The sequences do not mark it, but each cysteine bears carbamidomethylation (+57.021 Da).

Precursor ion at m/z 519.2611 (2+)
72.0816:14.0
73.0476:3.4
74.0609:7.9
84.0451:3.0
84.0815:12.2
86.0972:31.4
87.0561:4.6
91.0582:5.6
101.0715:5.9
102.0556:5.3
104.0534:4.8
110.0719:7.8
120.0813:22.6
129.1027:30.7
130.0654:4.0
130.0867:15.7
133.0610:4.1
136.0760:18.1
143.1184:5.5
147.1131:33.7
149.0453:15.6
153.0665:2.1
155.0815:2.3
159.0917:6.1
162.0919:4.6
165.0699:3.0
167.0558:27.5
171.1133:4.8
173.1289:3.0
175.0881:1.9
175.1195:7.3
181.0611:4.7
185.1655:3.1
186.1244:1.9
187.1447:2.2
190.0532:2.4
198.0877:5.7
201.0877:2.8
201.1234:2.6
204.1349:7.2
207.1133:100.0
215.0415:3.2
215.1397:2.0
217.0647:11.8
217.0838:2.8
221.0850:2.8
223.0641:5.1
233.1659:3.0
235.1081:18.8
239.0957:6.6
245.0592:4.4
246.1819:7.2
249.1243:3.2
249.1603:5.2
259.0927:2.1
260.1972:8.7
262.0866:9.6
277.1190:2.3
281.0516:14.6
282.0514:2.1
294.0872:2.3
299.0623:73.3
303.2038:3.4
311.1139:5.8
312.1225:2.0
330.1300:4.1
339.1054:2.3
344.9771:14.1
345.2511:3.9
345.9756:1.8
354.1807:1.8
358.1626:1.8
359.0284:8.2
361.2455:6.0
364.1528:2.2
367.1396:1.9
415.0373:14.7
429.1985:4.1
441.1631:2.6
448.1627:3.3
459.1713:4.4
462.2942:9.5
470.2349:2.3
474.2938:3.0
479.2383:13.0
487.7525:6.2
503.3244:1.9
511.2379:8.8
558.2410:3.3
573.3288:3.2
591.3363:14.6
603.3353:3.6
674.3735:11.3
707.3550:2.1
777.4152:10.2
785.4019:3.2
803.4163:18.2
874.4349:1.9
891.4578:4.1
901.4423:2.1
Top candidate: SFEAEEVVK
Chance of being right: 99%
Alternatives: -
Modified residues: none | Elemental formula: C46H72N10O17 | Monoisotopic mass: 1036.5077 Da | Precursor mass error: -0.0 ppm | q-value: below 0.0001 | Precursor neutral mass: 1036.508 Da | Order not shown by the fragments: S1-F2
Ions assigned: 72.0816 immonium V; 84.0451 immonium E-H2O; 84.0815 immonium K-NH3; 102.0556 immonium E; 120.0813 immonium F; 129.1027 y1-H2O; 130.0867 y1-NH3; 147.1131 y1; 207.1133 a2; 235.1081 b2; 246.1819 y2; 312.1225 EAE-H2O internal; 330.1300 EAE internal; 345.2511 y3; 358.1626 EEV internal; 364.1528 b3; 429.1985 AEEV internal; 459.1713 EAEE internal; 474.2938 y4; 603.3353 y5; 674.3735 y6; 785.4019 y7-H2O; 803.4163 y7
Probably mixed in: M(+15.99)NWETTLK, charge 2, m/z 519.75; its peaks: 260.1972 y2; 262.0866 b2; 361.2455 y3; 448.1627 b3; 462.2942 y4; 591.3363 y5; 777.4152 y6; 891.4578 y7

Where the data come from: For digestion, trypsin was used. Fragmentation by HCD; spectra measured on Q Exactive HF-X.